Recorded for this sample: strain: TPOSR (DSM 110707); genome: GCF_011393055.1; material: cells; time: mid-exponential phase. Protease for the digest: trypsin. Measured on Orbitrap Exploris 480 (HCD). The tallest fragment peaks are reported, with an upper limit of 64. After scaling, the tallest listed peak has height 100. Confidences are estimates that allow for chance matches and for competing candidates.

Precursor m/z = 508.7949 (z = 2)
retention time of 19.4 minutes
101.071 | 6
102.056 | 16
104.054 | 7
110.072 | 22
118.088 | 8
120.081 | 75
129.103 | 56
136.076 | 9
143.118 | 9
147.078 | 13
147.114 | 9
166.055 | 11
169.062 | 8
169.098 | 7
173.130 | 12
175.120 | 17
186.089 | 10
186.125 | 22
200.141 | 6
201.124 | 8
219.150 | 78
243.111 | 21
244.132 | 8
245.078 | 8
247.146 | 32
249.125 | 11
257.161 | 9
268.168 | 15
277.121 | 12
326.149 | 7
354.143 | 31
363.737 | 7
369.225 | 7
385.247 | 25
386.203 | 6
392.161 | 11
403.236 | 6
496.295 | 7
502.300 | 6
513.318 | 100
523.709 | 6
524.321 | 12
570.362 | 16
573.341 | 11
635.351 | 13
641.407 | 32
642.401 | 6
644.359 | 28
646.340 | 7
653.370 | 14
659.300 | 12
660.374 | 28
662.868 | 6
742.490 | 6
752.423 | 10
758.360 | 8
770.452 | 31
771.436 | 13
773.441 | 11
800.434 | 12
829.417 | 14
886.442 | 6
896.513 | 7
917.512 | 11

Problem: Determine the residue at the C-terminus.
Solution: V (valine).

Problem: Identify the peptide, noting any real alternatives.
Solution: VFEAGKPAVV - 0.99

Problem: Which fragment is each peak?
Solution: 118.088 is y1 +V | 385.247 is y4 +PAV | 570.362 is y6 +GK | 641.407 is y7 +A | 770.452 is y8 +E | 917.512 is y9 +F | 247.146 is b2 +VF | 800.434 is b8 | 752.423 is y8-H2O | 219.150 is a2 | 257.161 is internal AGK | 268.168 is internal PAV | 102.056 is immonium E | 120.081 is immonium F

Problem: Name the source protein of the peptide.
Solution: SLH domain-containing protein (GFC01_14785, A0A6N7ITW9, Desulfofundulus thermobenzoicus), residues 263 to 272; number of other genes with the same peptide: 1.

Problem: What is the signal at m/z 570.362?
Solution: m/z 570.362 corresponds to y6, i.e. the last 6 residues (GKPAVV), charge 1+.

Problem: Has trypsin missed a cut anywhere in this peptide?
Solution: Missed sites: 0.